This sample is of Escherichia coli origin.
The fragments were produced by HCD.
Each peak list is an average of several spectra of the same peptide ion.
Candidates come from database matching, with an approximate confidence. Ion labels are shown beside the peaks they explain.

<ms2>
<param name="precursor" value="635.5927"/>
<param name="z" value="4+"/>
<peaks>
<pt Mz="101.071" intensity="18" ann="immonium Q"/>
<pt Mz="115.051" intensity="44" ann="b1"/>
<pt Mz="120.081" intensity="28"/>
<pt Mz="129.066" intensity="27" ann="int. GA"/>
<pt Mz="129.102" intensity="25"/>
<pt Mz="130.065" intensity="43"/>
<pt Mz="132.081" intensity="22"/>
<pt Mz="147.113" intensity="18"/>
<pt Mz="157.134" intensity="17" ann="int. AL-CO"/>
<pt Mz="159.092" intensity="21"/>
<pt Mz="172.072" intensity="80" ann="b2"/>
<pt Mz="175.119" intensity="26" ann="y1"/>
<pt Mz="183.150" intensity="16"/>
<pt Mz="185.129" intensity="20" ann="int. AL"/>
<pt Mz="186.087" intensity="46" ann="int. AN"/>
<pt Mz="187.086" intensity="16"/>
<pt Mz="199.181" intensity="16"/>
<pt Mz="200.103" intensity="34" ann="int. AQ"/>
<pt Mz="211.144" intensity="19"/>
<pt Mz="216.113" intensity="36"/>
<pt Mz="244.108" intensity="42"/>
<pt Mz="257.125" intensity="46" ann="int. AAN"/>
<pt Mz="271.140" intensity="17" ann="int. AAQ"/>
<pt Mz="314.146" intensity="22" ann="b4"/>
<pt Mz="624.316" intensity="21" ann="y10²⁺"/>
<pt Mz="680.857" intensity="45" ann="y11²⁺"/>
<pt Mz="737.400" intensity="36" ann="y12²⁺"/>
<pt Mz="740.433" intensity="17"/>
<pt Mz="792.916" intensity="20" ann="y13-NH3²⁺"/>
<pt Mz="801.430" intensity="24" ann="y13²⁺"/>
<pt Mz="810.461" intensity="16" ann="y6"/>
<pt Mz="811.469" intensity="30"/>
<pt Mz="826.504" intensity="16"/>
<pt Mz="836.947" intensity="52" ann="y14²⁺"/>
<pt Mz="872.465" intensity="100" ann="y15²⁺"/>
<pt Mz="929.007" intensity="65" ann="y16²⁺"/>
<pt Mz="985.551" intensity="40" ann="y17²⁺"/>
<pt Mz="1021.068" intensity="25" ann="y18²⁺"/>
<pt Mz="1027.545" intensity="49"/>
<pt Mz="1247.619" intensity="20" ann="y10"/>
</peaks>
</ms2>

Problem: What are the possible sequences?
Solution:
  (carb)-AGAANAALLAAQILANHDKELHQR (high, 99%)

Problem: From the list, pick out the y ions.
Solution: y1, y6, y10, y11, y12, y13, y14, y15, y16, y17 and y18.

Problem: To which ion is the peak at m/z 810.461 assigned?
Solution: m/z 810.461 is labelled y6, which refers to the last 6 residues (KELHQR), charge 1+.

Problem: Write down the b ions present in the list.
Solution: b1, b2 and b4.